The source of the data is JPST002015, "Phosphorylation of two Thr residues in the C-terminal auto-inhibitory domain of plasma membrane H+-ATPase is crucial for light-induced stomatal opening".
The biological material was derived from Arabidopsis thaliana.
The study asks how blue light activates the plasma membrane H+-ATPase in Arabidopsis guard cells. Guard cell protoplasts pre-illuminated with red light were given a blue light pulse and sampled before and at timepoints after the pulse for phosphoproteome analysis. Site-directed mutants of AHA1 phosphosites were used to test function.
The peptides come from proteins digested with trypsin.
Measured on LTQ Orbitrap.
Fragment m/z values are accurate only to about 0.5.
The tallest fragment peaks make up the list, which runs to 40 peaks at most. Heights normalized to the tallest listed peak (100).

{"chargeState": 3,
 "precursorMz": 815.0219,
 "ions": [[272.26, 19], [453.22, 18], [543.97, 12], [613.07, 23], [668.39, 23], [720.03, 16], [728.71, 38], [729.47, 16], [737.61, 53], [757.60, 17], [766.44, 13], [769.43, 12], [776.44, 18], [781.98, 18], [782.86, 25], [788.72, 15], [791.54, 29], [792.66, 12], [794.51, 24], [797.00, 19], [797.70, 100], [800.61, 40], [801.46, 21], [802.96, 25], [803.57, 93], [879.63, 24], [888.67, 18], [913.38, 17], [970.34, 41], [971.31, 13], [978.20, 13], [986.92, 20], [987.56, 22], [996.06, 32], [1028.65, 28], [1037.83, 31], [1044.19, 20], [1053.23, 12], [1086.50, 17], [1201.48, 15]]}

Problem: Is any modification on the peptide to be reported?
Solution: Yes, record phosphorylation on T21.

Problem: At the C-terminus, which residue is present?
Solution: Arginine, R.

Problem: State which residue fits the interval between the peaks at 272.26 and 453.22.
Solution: A residue mass of 181.01, that of threonine (T) with phosphorylation, matches the observed gap of 180.96.

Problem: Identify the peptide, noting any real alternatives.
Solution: NSHPPEPEVVDGNTGSGTSQT[Phospho]PR
Confidence: highly likely, 85%
Also possible: NSHPPEPEVVDGNTGSGTS[Phospho]QTPR, less likely, 10%
The site of the modification is ambiguous.

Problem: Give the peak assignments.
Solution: [(737.61, "b14 2+"), (970.34, "y9"), (800.61, "b16-H2O 2+"), (728.71, "y14 2+ or b14-H2O 2+"), (996.06, "b20 2+"), (1037.83, "b21-H3PO4 2+"), (782.86, "precursor-H3PO4 3+"), (879.63, "b18-H2O 2+"), (668.39, "y5"), (613.07, "y12-H2O 2+"), (987.56, "b9"), (1044.19, "y20-H2O 2+"), (272.26, "y2"), (888.67, "b18 2+"), (453.22, "y3"), (913.38, "y8"), (1086.50, "b21 2+ or b10"), (720.03, "y14-H2O 2+"), (971.31, "y9 isotope"), (1053.23, "y20 2+"), (769.43, "y6"), (543.97, "b10 2+")]

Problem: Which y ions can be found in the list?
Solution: y2, y3, y5, y6, y8, y9 and y20.

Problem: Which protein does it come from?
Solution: Probable protein S-acyltransferase 6 (PAT06, Q9FLM3), residues 108 to 130; number of other genes with the same peptide: 3.

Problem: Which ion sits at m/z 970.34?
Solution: The peak at m/z 970.34 belongs to y9, i.e. the last 9 residues (GSGTSQTPR), charge 1+.

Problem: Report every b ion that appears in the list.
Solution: b9, b10, b14, b18 and b20.